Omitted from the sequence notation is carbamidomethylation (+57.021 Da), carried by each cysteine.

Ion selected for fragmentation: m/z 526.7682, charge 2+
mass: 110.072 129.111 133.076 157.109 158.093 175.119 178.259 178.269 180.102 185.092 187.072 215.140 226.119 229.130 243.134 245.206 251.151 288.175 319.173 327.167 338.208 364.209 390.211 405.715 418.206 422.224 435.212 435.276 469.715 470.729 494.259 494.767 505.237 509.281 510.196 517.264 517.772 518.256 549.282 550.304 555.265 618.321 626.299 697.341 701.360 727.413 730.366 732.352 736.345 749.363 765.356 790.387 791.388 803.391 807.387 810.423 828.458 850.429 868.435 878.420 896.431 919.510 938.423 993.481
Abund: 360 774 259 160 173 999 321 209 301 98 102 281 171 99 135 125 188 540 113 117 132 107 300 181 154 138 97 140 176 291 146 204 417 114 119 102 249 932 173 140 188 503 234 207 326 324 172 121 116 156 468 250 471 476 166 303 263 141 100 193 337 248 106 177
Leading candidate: RFAETMAAR (prob. 99%)
Formula: C44H73N15O13S
Calculated mass: 1051.5233 Da
Explained intensity: 23%
Backbone bonds with an ion: 6 of 8
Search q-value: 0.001
Observed mass: 1051.522 Da
Residues the ladder does not order: A3-E4, T5-M6
Peaks accounted for: 157.11 [y1-H2O] | 158.09 [y1-NH3] | 175.12 [y1] | 229.13 [y2-NH3] | 518.26 [prec-NH3++] | 549.28 [y5] | 736.35 [b6] | 749.36 [y7] | 807.39 [b7] | 850.43 [a8] | 878.42 [b8] | 896.43 [y8]

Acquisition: The sample was sourced from Rhizobium etli CFN 42. Recorded for this sample: strain: CFN42; material: free-living cells; setting: free-living culture; time: 6 h growth; medium: minimal medium with ammonium chloride and succinate. Enzyme: trypsin. Precursors were fragmented using HCD; instrument: LTQ.